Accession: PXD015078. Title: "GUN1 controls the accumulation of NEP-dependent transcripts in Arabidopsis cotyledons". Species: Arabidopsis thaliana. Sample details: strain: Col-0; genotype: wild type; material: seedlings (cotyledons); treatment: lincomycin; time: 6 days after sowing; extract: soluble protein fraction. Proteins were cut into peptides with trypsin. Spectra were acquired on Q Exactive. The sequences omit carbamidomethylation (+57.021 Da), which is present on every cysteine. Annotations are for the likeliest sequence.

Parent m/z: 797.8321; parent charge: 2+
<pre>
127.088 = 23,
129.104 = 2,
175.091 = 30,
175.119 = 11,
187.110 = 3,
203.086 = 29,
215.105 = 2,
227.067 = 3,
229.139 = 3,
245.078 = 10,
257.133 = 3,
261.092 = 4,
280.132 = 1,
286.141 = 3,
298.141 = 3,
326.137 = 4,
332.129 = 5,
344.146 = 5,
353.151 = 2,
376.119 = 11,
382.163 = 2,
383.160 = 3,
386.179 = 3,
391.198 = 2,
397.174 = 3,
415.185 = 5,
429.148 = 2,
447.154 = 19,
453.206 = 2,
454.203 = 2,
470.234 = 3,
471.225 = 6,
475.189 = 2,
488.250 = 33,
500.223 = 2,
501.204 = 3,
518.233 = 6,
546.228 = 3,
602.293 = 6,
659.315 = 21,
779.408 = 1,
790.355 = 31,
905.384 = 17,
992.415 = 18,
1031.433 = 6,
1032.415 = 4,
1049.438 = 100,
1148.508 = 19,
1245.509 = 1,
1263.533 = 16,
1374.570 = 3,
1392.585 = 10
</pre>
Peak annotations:
* 175.119 = y(1)
* 391.198 = y(3)
* 488.250 = y(4)
* 602.293 = y(5)
* 659.315 = y(6)
* 790.355 = y(7)
* 905.384 = y(8)
* 992.415 = y(9)
* 1049.438 = y(10)
* 1148.508 = y(11)
* 1263.533 = y(12)
* 1392.585 = y(13)
* 203.086 = b(2)
* 332.129 = b(3)
* 447.154 = b(4)
* 546.228 = b(5)
* 470.234 = y(4)-H2O
* 471.225 = y(4)-NH3
* 1031.433 = y(10)-H2O
* 1032.415 = y(10)-NH3
* 1374.570 = y(13)-H2O
* 429.148 = b(4)-H2O
* 175.091 = a(2)
* 518.233 = a(5)
* 187.110 = internal DV-CO
* 215.105 = internal DV
* 227.067 = internal ED-H2O
* 245.078 = internal ED
* 261.092 = internal ME
* 326.137 = internal EDV-H2O
* 344.146 = internal EDV
* 376.119 = internal MED
* 475.189 = internal MEDV
Candidates, best first:
* AMEDVGSDMGNPSER (0.99)
Modified residues: none
Molecular formula: C61H99N19O27S2
Theoretical neutral mass: 1593.6399 Da
Mass error: +6.1 ppm
Matched intensity: 87%
Cleavages seen: 12 of 14
Protein: Peptidyl-prolyl cis-trans isomerase CYP19-3 (CYP19-3, Q38867)
Position in protein: 148-162